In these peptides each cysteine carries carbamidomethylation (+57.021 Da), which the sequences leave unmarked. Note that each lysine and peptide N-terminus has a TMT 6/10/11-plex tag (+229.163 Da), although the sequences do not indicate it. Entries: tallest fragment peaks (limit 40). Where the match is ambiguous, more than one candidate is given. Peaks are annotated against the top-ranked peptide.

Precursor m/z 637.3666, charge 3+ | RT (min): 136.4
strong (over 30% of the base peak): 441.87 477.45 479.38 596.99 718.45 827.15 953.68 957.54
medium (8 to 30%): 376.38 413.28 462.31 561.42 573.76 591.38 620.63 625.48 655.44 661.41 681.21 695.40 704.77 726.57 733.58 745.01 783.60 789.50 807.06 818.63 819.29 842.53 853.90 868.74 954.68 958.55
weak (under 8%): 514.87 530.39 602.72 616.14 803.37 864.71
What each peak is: 530.39 is y5; 661.41 is y6 +M; 718.45 is y7 +G; 789.50 is y8 +A; 957.54 is y10 +PA; 479.38 is y10++; 514.87 is y11++ +A; 726.57 is b5; 441.87 is b7++ +VG; 953.68 is b8 +A; 477.45 is b8++; 561.42 is b10++ +PA; 596.99 is b11++ +A; 625.48 is b12++ +G; 783.60 is b15++ +MNA; 819.29 is b16++ +A; 868.74 is b17++ +V; 864.71 is b7-H2O; 954.68 is b8 isotope; 958.55 is y10 isotope
First choice: VAVINVGAPAAGMNAAVR
Confidence in the match: 0.90
Alternatives: none
Chemical formula: C80[13C]4H145N24[15N]O23S
Error: +0.5 ppm
Source protein: ATP-dependent 6-phosphofructokinase, platelet type (PFKP, Q01813)
Protein's organism: Homo sapiens
Precursor neutral mass: 1909.078 Da
Residues the ladder does not order: V1-N5, V6-G7, P9-A10, N14-A15

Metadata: The origin of the sample is Homo sapiens. Sample details: run type: fraction series; strain: Jurkat; material: cells; health: T-cell acute lymphoblastic leukemia cell line; time: 4 hours; tmt channels: vehicle (DMSO) x3, ALV1 1 µM, ALV2 1 µM; fraction: 19. The proteins underwent trypsin digestion. Mass spectrometer Orbitrap Fusion Lumos, fragmentation CID. Fragment masses are of low resolution, good to about 0.5 m/z.